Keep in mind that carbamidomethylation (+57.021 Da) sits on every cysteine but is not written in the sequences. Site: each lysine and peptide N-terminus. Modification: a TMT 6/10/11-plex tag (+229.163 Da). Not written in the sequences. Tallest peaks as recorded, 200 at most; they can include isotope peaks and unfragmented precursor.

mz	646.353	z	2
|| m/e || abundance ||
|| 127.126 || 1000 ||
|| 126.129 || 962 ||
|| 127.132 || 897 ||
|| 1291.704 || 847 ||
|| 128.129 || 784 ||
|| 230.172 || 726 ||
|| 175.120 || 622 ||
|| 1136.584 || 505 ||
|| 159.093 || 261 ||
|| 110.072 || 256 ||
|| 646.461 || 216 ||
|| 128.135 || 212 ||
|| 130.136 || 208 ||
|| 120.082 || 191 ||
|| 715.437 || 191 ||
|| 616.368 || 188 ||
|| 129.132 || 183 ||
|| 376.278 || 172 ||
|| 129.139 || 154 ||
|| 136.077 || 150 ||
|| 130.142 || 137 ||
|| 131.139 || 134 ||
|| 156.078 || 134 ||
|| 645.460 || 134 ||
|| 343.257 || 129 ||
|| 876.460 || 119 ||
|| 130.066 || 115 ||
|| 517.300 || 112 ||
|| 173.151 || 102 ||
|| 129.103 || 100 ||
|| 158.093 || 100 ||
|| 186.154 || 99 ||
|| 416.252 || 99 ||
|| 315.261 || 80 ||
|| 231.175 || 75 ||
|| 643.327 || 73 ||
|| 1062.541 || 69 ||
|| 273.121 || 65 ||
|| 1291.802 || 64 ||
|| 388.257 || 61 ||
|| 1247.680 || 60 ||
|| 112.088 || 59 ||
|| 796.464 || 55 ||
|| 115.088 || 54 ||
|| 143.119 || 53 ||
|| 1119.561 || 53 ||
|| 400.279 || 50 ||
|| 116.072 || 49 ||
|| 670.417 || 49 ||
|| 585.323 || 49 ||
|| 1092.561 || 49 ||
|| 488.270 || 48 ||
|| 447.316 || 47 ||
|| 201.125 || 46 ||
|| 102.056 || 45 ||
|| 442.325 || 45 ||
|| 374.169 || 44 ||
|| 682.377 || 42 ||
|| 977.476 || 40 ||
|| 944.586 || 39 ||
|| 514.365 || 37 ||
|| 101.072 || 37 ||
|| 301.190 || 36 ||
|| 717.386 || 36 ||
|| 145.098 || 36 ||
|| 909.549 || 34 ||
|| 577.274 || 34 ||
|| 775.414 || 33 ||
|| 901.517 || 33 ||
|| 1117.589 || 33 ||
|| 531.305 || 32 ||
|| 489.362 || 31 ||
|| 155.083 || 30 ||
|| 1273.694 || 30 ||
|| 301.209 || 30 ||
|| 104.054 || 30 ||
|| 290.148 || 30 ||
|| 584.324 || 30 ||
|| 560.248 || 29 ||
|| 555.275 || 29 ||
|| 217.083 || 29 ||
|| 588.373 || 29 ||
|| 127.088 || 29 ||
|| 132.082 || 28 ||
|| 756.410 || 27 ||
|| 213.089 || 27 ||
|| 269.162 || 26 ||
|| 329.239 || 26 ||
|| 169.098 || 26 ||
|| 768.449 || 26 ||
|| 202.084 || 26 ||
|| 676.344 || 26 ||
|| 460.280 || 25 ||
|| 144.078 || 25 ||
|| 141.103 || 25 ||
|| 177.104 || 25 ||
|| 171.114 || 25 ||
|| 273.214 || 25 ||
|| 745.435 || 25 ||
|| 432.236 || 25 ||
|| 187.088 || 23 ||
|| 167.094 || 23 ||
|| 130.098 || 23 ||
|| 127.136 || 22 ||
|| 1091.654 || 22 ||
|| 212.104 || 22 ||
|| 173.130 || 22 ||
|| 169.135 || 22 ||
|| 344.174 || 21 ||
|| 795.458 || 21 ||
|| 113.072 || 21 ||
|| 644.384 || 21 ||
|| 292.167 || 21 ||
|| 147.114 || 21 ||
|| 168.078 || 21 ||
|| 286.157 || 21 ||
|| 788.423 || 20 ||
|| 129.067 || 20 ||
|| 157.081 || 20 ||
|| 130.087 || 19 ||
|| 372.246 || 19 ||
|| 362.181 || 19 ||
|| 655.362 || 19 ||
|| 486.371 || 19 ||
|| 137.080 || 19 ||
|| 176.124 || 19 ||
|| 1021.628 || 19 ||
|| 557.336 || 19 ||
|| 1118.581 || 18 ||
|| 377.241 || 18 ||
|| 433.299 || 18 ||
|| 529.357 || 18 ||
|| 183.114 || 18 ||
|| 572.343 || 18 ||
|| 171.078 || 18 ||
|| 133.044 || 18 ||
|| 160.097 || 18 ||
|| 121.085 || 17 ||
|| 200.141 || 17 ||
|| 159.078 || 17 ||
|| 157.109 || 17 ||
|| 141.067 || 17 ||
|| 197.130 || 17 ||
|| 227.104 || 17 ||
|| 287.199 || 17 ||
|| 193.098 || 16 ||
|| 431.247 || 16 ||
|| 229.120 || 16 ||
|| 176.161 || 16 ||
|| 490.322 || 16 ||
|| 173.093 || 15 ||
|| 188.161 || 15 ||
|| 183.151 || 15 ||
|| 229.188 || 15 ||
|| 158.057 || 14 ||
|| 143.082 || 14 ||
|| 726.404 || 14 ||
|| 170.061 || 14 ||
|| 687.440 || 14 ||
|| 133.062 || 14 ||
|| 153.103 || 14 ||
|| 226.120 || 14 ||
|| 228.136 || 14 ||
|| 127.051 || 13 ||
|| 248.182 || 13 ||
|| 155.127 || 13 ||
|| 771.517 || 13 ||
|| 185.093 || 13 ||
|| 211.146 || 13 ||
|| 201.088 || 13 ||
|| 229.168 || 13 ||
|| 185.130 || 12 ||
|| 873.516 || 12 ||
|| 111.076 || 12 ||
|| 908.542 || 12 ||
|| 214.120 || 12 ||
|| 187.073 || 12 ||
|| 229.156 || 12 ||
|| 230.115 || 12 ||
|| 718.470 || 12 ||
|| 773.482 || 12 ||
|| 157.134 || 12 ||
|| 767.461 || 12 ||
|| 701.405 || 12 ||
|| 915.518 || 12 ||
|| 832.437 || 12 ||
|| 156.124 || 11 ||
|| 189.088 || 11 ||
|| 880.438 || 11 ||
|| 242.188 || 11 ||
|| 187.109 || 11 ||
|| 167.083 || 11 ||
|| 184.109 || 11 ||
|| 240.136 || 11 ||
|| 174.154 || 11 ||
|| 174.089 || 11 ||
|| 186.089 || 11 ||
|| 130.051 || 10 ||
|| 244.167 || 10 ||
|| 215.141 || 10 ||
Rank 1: WTVVWTDR
ID confidence: confident, 99%
Molecular formula: C58[13C]4H91N14[15N]O15
Monoisotopic mass: 1290.6924 Da
Explained intensity: 59%
Bonds covered: 7 of 7
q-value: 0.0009
Precursor neutral mass: 1290.691 Da
Termini: one end was not made by the enzyme
Marked peaks: 127.126 = reporter; 126.129 = reporter; 127.132 = reporter; 1291.704 = precursor; 128.129 = reporter; 230.172 = whole tag; 175.120 = y1; 159.093 = Imm-W; 128.135 = reporter; 130.136 = reporter; 715.437 = b4; 616.368 = b3; 129.132 = reporter; 129.139 = reporter; 130.142 = reporter; 131.139 = reporter; 876.460 = y7; 517.300 = b2; 158.093 = y1-NH3; 416.252 = b1; 231.175 = whole tag M+1; 273.121 = y2-NH3; 388.257 = a1; 112.088 = Imm-R-NH3; 374.169 = y3-NH3; 577.274 = y4; 775.414 = y6; 901.517 = b5; 1117.589 = b7; 290.148 = y2; 560.248 = y4-NH3; 588.373 = a3; 676.344 = y5; 127.136 = reporter; 176.124 = y1 M+1; 160.097 = Imm-W M+1; 157.109 = y1-H2O; 687.440 = a4; 873.516 = a5

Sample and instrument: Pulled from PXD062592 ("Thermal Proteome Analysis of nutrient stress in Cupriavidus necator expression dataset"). Sample: Cupriavidus necator H16. The study examines how Cupriavidus necator H16 responds to nitrogen limitation, which induces PHA bioplastic production. Cells were grown 48 h in minimal gluconate medium with full or limited ammonium. They were compared by expression proteomics and by TMT-labelled thermal proteome profiling of intact cells across a heat gradient. Protease used: trypsin. Recorded on Q Exactive. Note that fragments of known charge are reported as if singly charged.